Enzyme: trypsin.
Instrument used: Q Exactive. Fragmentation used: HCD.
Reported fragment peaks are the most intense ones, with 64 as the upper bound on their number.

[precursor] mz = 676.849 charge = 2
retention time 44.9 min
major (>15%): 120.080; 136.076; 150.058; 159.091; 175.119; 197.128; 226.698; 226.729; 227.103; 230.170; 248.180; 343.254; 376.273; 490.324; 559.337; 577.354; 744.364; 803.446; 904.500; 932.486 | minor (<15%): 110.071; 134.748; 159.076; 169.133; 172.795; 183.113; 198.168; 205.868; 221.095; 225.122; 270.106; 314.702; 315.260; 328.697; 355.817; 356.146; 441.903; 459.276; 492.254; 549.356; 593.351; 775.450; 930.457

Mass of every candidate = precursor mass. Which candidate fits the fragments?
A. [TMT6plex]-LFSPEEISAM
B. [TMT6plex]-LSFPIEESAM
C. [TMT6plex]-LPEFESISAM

(A)

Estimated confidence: high, 99%
Peak annotations:
* 120.080 = immonium F
* 150.058 = y1+
* 159.076 = int(SA)
* 221.095 = y2+
* 227.103 = int(PE)
* 230.170 = cleaved tag
* 315.260 = a1+
* 343.254 = b1+
* 356.146 = int(PEE)
* 490.324 = b2+
* 549.356 = a3+
* 577.354 = b3+
* 775.450 = a5+
* 803.446 = b5+
* 904.500 = a6+
* 932.486 = b6+